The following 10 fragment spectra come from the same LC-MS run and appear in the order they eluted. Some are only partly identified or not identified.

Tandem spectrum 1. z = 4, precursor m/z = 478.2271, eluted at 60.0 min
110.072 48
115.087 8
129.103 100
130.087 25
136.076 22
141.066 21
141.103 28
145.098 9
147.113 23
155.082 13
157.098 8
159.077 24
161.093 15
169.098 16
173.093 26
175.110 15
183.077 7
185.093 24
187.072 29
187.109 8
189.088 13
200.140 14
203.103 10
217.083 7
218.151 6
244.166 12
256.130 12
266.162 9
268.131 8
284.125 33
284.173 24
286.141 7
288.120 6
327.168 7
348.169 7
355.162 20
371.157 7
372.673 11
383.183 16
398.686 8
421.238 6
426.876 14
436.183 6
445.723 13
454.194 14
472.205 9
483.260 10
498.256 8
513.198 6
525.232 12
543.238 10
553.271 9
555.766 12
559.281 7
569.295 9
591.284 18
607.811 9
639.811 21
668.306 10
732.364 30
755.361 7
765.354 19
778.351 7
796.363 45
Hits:
#1 ADTTTAAPADAKPMM(+15.99)HHK - possible, 40%
#2 ADTTTAAPADAKPM(+15.99)MHHK - unlikely, 35%
#3 ADTTTAAPADAKP(+15.99)MMHHK - unlikely, 20%
Too few site-determining ions to place the modification firmly.
Fragment assignments, assuming the first: imm. H at 110.072; y1-18 at 129.103; y1-17 at 130.087; y1 at 147.113; a2 at 159.077; b2 at 187.072; y2-18 at 266.162; internal-PAD at 284.125; y2 at 284.173; b3 at 288.120; internal-APAD at 355.162; b4-18 at 371.157; y6^2 at 398.686; y11^3 at 426.876; b5-18 at 472.205; internal-PADAK at 483.260; y8^2 at 498.256; internal-PMM(+15.99)H at 513.198; b6-18 at 543.238; y9^2 at 555.766; y10-64^2 at 559.281; y10^2 at 591.284; y11-64^2 at 607.811; y11^2 at 639.811; y6-64 at 732.364; y6 at 796.363

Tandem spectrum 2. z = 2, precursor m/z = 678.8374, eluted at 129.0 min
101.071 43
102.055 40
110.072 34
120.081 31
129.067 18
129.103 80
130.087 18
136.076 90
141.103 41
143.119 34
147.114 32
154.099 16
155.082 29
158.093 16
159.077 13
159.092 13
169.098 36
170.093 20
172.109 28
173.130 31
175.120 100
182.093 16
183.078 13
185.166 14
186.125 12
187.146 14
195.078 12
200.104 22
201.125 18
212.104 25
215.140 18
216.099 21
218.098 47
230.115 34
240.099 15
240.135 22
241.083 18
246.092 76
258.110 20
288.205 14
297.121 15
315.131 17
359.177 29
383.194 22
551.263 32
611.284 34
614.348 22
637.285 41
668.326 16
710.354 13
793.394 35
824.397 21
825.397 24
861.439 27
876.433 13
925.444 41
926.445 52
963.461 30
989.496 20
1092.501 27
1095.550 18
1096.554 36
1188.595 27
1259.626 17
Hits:
#1 PAAQQSEDELLR - confident, 99%
Molecular formula: C56H93N17O22 | Backbone bonds with an ion: 7 of 11 | Order not shown by the fragments: S6-L10
Fragment assignments: imm. Q at 101.071; imm. E at 102.055; a2 at 141.103; y1-17 at 158.093; b2 at 169.098; y1 at 175.120; b3 at 240.135; y2 at 288.205; y7 at 861.439; y8 at 989.496; y10 at 1188.595; y11 at 1259.626

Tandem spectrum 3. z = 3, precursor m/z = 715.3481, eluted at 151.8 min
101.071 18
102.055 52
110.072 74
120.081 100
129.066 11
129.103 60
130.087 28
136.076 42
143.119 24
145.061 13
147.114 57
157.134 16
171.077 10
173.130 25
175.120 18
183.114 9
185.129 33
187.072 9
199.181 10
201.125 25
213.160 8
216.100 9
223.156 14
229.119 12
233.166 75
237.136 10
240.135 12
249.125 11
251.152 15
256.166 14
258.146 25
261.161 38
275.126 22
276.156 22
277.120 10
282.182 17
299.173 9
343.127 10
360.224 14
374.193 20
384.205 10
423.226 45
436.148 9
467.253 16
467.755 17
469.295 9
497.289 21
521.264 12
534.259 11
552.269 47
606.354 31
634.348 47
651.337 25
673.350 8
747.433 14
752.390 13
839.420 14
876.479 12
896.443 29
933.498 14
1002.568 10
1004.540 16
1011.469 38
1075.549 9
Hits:
#1 LFVHHIEGAEN(+0.98)GSTVEFEK - confident, 99%
Molecular formula: C96H142N24O32 | Backbone bonds with an ion: 16 of 18 | Order not shown by the fragments: L1-F2, V3-H4
Fragment assignments: internal-GA-28 at 101.071; imm. E at 102.055; imm. H at 110.072; imm. F at 120.081; internal-GA at 129.066; y1-18 at 129.103; y1-17 at 130.087; internal-GS at 145.061; y1 at 147.114; internal-TV-28 at 173.130; internal-TV-18 at 183.114; internal-EG at 187.072; internal-TV at 201.125; internal-HI-28 at 223.156; internal-VE at 229.119; a2 at 233.166; internal-VH at 237.136; internal-EF-28 at 249.125; internal-HI at 251.152; y2-18 at 258.146; b2 at 261.161; internal-HH at 275.126; y2 at 276.156; internal-EF at 277.120; internal-VHH at 374.193; internal-FVH at 384.205; y3 at 423.226; b8^2 at 467.253; b8^2 M+1 at 467.755; a4 at 469.295; b4 at 497.289; internal-FVHH at 521.264; y4-18 at 534.259; y4 at 552.269; a5 at 606.354; b5 at 634.348; y5 at 651.337; b6 at 747.433; y6 at 752.390; y7 at 839.420; b7 at 876.479; y8 at 896.443; b8 at 933.498; b9 at 1004.540; y9 at 1011.469

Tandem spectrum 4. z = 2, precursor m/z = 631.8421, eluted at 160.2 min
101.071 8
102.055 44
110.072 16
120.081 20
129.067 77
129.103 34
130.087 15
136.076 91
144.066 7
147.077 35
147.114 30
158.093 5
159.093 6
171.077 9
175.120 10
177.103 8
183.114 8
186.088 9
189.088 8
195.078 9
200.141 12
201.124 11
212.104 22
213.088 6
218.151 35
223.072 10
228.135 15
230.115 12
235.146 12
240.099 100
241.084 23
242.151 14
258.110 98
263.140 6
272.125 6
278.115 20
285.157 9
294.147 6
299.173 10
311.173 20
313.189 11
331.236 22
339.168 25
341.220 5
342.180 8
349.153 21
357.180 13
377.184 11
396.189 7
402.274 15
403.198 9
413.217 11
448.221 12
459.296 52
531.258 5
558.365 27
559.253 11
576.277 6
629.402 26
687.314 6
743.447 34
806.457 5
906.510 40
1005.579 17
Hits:
#1 EQVYNAVGALAK - confident, 99%
Molecular formula: C56H91N15O18 | Backbone bonds with an ion: 10 of 11 | Order not shown by the fragments: E1-Q2
Fragment assignments: imm. Q at 101.071; a1 at 102.055; internal-GA at 129.067; y1-18 at 129.103; y1-17 at 130.087; imm. Y at 136.076; y1 at 147.114; internal-NA-28 at 158.093; internal-NA at 186.088; y2-18 at 200.141; y2-17 at 201.124; y2 at 218.151; internal-QV at 228.135; a2 at 230.115; internal-VY-28 at 235.146; b2-18 at 240.099; b2-17 at 241.084; internal-GAL at 242.151; b2 at 258.110; internal-VY at 263.140; internal-YN at 278.115; internal-NAV at 285.157; internal-AVGA at 299.173; internal-GALA at 313.189; y3 at 331.236; b3-18 at 339.168; internal-VGAL at 341.220; internal-NAVG at 342.180; internal-YNA at 349.153; b3 at 357.180; internal-VYN at 377.184; y4 at 402.274; internal-VYNA at 448.221; y5 at 459.296; y6 at 558.365; y7 at 629.402; b6-18 at 687.314; y8 at 743.447; y9 at 906.510; y10 at 1005.579

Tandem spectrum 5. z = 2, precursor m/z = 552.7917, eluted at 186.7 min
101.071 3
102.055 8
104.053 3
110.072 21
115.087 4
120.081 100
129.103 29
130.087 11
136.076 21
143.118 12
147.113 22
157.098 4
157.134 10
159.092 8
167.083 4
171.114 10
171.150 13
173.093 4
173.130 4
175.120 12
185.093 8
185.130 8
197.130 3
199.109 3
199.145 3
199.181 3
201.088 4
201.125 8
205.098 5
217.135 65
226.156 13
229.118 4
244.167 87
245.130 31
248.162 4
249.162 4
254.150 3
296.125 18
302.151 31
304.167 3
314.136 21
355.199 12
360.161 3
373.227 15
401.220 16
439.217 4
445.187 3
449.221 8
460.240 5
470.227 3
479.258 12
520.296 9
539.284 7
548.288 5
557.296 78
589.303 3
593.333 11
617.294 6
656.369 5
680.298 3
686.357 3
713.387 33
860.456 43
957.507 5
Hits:
#1 FPFGVPSEPK - confident, 99%
Molecular formula: C54H77N11O14 | Backbone bonds with an ion: 8 of 9 | Order not shown by the fragments: S7-E8
Fragment assignments: imm. E at 102.055; imm. F at 120.081; y1-18 at 129.103; y1-17 at 130.087; y1 at 147.113; internal-GV at 157.098; internal-PS-18 at 167.083; internal-PS at 185.093; internal-VP at 197.130; internal-FG at 205.098; a2 at 217.135; y2-18 at 226.156; y2 at 244.167; b2 at 245.130; internal-GVP at 254.150; internal-PSE-18 at 296.125; internal-PFG at 302.151; internal-FGV at 304.167; internal-PSE at 314.136; y3-18 at 355.199; internal-PFGV at 401.220; b4 at 449.221; y4 at 460.240; y9^2 at 479.258; a5 at 520.296; y5-18 at 539.284; b5 at 548.288; y5 at 557.296; y6 at 656.369; y7 at 713.387; y8 at 860.456; y9 at 957.507

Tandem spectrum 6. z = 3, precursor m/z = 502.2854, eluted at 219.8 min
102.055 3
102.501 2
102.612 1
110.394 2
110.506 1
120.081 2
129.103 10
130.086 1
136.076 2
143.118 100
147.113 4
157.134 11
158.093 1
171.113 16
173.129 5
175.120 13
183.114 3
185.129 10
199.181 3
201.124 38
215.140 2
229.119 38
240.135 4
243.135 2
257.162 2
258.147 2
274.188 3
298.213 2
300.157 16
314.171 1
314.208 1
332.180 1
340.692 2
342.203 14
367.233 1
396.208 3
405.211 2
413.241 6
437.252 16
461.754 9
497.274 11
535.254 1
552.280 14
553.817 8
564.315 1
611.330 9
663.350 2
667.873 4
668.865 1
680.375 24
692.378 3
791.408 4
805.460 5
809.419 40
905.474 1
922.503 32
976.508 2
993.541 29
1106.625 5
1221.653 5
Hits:
#1 GLLDLALEKDYVR - confident, 99%
Molecular formula: C68H113N17O21 | Backbone bonds with an ion: 11 of 12 | Order not shown by the fragments: G1-L2
Fragment assignments: imm. E at 102.055; imm. Y at 136.076; a2 at 143.118; internal-LA-28 at 157.134; y1-17 at 158.093; b2 at 171.113; y1 at 175.120; internal-LA at 185.129; internal-LD-28 at 201.124; internal-LE-28 at 215.140; internal-LD at 229.119; internal-EK-18 at 240.135; internal-LE at 243.135; y2-17 at 257.162; internal-EK at 258.147; y2 at 274.188; internal-LAL at 298.213; internal-DLA at 300.157; internal-ALE at 314.171; y5-17^2 at 332.180; y5^2 at 340.692; internal-LLD at 342.203; y6-18^2 at 396.208; y6^2 at 405.211; internal-LDLA at 413.241; y3 at 437.252; y7^2 at 461.754; y8^2 at 497.274; y4-17 at 535.254; y4 at 552.280; y9^2 at 553.817; y10^2 at 611.330; y5-17 at 663.350; y11^2 at 667.873; y5 at 680.375; y6-18 at 791.408; y6 at 809.419; y7-17 at 905.474; y7 at 922.503; y8-17 at 976.508; y8 at 993.541; y9 at 1106.625; y10 at 1221.653

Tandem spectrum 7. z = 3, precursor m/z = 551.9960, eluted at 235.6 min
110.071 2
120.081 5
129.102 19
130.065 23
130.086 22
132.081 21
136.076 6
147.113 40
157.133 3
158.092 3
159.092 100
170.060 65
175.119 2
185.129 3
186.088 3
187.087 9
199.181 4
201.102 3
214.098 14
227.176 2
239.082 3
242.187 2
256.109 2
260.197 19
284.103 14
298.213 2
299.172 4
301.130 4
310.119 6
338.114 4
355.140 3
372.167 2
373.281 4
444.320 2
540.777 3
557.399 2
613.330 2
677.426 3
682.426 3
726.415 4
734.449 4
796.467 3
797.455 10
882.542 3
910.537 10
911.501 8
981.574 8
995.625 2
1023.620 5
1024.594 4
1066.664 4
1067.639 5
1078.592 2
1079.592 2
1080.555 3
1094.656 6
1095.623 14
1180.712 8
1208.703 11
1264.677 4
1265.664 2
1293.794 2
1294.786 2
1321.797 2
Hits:
#1 WNALLLRN(+0.98)DIALIK - probable, 90%
Molecular formula: C77H128N20O20 | Backbone bonds with an ion: 8 of 13 | Order not shown by the fragments: L4-D9
Fragment assignments: y1-18 at 129.102; y1-17 at 130.086; y1 at 147.113; internal-AL-28 at 157.133; internal-NA-28 at 158.092; imm. W at 159.092; internal-AL at 185.129; internal-NA at 186.088; internal-LL-28 at 199.181; internal-LL at 227.176; y2-18 at 242.187; y2 at 260.197; b2-17 at 284.103; internal-ALL at 298.213; internal-NAL at 299.172; b2 at 301.130; b3-17 at 355.140; b3 at 372.167; y3 at 373.281; y4 at 444.320; b9-17^2 at 540.777; y5 at 557.399; y12^2 at 677.426; y13^2 at 734.449; b9-17 at 1080.555; b11-17 at 1264.677

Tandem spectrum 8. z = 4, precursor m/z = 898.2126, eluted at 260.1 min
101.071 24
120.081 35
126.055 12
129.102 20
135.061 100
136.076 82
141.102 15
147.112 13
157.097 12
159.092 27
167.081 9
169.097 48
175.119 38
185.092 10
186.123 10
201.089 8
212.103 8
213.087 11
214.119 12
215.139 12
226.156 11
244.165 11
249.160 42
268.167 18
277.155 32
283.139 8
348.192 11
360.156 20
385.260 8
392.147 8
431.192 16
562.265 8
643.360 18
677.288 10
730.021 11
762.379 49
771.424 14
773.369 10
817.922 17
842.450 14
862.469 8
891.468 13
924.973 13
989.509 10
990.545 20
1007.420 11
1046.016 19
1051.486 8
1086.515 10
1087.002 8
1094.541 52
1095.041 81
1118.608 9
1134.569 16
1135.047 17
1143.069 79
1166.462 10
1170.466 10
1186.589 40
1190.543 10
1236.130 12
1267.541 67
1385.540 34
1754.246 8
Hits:
#1 YLAPKGFGGVQVSPPNENVAIYNPFRPWWER as its M+1 isotope - probable, 90%
Molecular formula: C170H242N44O43 | Backbone bonds with an ion: 12 of 30 | Order not shown by the fragments: Y1-L2, P4-G9, N16-V19, A20-R26, P27-E30
Fragment assignments: imm. Q at 101.071; imm. F at 120.081; internal-GV-28 at 129.102; imm. Y at 136.076; internal-AP-28 at 141.102; internal-GV at 157.097; imm. W at 159.092; internal-SP-18 at 167.081; internal-AP at 169.097; y1 at 175.119; internal-SP at 185.092; internal-KG at 186.123; internal-PN at 212.103; internal-NV at 214.119; internal-PK at 226.156; a2 at 249.160; b2 at 277.155; b3 at 348.192; y17^3 at 730.021; y18^3 at 762.379; y5 at 773.369; y12^2 at 817.922; b9 at 891.468; b10 at 990.545; y16^2 at 1046.016; y17^2 at 1094.541; y17^2 M+1 at 1095.041; b11 at 1118.608; y18-17^2 at 1134.569; y18^2 at 1143.069; y19^2 at 1186.589; y20^2 at 1236.130

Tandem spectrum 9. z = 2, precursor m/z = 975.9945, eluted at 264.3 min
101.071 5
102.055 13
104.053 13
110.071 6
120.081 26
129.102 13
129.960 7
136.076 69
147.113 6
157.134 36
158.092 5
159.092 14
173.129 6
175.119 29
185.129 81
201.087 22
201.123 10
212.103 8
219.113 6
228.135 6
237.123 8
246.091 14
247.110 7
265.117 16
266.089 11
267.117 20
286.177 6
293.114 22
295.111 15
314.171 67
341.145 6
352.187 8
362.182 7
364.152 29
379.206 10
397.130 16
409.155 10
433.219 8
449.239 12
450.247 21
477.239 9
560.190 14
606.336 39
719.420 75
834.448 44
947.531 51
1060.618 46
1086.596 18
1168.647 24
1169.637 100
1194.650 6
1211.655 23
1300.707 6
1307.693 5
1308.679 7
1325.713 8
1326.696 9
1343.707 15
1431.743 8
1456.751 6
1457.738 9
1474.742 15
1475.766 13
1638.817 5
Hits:
#1 IAEYM(+15.99)NH(+15.99)LIDIGVAGFR - likely, 75%
#2 another sequence or form - unlikely, 25%
Fragment assignments: imm. E at 102.055; imm. M at 104.053; imm. H at 110.071; imm. F at 120.081; imm. Y at 136.076; a2 at 157.134; y1-17 at 158.092; y1 at 175.119; b2 at 185.129; internal-AE at 201.087; internal-GVA at 228.135; internal-EY-28 at 265.117; a3 at 286.177; internal-EY at 293.114; b3 at 314.171; y3-17 at 362.182; internal-AEY at 364.152; y3 at 379.206; y4-17 at 433.219; a4 at 449.239; y4 at 450.247; b4 at 477.239; y6 at 606.336; y7 at 719.420; y8 at 834.448; y9 at 947.531; y10 at 1060.618; y13-18 at 1456.751; y13 at 1474.742

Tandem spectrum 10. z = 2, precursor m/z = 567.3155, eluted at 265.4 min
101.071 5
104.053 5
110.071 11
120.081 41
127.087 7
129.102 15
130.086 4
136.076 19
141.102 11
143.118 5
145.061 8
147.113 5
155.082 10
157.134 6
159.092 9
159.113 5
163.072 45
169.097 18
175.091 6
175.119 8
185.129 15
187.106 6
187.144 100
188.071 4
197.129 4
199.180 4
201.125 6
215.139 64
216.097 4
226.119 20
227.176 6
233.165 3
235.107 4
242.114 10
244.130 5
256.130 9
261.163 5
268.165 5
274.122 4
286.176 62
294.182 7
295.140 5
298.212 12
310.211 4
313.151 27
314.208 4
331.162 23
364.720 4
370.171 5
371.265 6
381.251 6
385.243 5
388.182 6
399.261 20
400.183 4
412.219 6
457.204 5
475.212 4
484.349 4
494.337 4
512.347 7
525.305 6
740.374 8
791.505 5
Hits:
#1 TLALLFSGPASG - confident, 99%
Molecular formula: C52H84N12O16 | Backbone bonds with an ion: 8 of 11 | Order not shown by the fragments: T1-L2, P9-A10, S11-G12
Fragment assignments: imm. F at 120.081; internal-GP-28 at 127.087; internal-PA-28 at 141.102; y2-18 at 145.061; internal-GP at 155.082; internal-LA-28 at 157.134; y2 at 163.072; internal-PA at 169.097; internal-LA at 185.129; a2 at 187.144; b2-18 at 197.129; internal-LL-28 at 199.180; b2 at 215.139; y3-18 at 216.097; internal-GPA at 226.119; internal-LL at 227.176; internal-LF-28 at 233.165; internal-FS at 235.107; internal-SGP at 242.114; internal-PAS at 256.130; internal-LF at 261.163; b3-18 at 268.165; b3 at 286.176; internal-LAL at 298.212; y4-18 at 313.151; y4 at 331.162; y5-18 at 370.171; a4 at 371.265; b4-18 at 381.251; y5 at 388.182; b4 at 399.261; y6-18 at 457.204; y6 at 475.212; a5 at 484.349; b5-18 at 494.337; b5 at 512.347

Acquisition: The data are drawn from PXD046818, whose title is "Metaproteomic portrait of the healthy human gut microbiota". Re-analysis of ten public label-free fecal metaproteomics datasets from healthy adults across several countries, aiming to define core and variable gut microbial functions and taxon contributions to metabolic pathways. Results are rank-based or averaged across datasets because preparation and analytical methods differ. Recorded for this sample: organism: human gut metagenome; material: feces; clinical group: healthy. The sample was digested using trypsin. These are HCD spectra acquired on orbitrap.